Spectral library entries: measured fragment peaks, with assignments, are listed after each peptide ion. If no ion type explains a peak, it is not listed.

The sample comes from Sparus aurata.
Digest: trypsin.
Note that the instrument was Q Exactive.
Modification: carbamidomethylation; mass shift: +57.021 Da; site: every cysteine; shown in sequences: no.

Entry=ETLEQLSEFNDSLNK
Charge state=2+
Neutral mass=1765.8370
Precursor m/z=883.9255
         m/z        Abund          ion
--------------------------------------
     129.102          355       y1-H2O
     213.086          632       b2-H2O
     215.138          211  internal-TL
     243.133          440  internal-LE
     258.107          177  internal-EQ
     261.155          335           y2
     326.169          321       b3-H2O
     371.193          173 internal-LEQ
     576.297          206           y5
     690.342          320           y6
     837.404          461           y7
    1036.463          207       y9-NH3
    1053.487         1000           y9
    1166.566          729          y10
    1277.602          330      y11-NH3
    1294.630          381          y11
$$$$
Assignment confidence: 99%